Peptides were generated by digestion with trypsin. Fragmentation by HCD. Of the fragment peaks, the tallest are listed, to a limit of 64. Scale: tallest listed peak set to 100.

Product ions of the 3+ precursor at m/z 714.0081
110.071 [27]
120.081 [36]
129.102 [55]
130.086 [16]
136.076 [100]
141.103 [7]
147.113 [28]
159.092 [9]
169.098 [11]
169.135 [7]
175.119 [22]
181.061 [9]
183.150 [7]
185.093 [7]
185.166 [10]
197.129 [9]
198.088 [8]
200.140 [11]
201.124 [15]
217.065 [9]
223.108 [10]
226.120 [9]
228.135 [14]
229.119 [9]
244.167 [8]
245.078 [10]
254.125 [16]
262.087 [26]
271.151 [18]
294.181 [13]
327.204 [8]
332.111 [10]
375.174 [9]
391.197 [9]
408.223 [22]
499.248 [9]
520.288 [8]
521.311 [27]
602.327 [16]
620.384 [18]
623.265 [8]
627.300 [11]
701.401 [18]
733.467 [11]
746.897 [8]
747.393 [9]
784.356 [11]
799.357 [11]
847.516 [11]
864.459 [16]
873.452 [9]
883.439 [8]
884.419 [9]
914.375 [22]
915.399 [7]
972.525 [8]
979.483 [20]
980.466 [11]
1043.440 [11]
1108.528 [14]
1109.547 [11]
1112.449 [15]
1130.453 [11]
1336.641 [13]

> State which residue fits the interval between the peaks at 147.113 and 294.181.
Peak-to-peak difference 147.068; matches phenylalanine (F), residue mass 147.068.

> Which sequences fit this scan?
NRPMQGDDESYNLVLNFK
Match confidence: 99%

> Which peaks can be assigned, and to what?
120.08 -> F immonium; 129.10 -> y1-H2O; 130.09 -> y1-NH3; 136.08 -> Y immonium; 147.11 -> y1; 200.14 -> int(NL-CO); 228.14 -> int(NL); 245.08 -> int(DE); 254.13 -> b2-NH3; 271.15 -> b2; 294.18 -> y2; 327.20 -> int(NLV); 332.11 -> int(DES); 391.20 -> y3-NH3; 408.22 -> y3; 499.25 -> b4; 521.31 -> y4; 620.38 -> y5; 627.30 -> b5; 733.47 -> y6; 799.36 -> b7; 847.52 -> y7; 914.38 -> b8; 915.40 -> b16-NH3(2+); 1043.44 -> b9; 1112.45 -> b10-H2O; 1130.45 -> b10
Probably co-isolated: M[Oxidation]NLSDEVDLEDYVSRPDK/3 at m/z 714.33, with 262.09 -> b2; 375.17 -> b3; 602.33 -> y5; 701.40 -> y6; 864.46 -> y7; 979.48 -> y8; 1108.53 -> y9; 1336.64 -> y11